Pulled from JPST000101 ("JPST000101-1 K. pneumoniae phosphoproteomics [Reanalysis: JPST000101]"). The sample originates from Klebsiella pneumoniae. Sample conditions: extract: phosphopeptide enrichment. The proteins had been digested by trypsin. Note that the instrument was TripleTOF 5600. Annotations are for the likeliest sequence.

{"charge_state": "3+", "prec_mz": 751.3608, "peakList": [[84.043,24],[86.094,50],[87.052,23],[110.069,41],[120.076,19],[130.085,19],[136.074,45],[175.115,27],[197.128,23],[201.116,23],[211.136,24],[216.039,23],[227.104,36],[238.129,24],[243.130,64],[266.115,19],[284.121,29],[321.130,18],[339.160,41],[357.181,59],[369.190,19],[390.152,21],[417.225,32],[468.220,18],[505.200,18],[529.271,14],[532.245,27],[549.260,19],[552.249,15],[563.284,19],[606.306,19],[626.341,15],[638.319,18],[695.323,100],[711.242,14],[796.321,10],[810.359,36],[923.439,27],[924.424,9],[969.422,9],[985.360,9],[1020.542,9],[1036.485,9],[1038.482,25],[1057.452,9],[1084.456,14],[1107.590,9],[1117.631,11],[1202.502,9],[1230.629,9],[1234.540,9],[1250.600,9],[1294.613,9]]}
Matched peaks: {"417.225": "y3 +QNR", "532.245": "y4 +D", "695.323": "y5 +Y", "810.359": "y6 +D", "923.439": "y7 +L", "243.130": "b2 +LE", "357.181": "b3 +N", "339.160": "b3-H2O", "505.200": "internal PEYD", "86.094": "immonium L/I", "136.074": "immonium Y"}
First choice: LENLQAVGPEYDLDYDQNR (good, 90%)
Molecular formula: C97H146N26O36; Monoisotopic mass: 2251.0393 Da; Mass error: +9.4 ppm; Intensity explained: 41%; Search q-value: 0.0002; Observed mass: 2251.061 Da; Residues whose order the peaks leave open: L1-E2, L4-D12, Q17-R19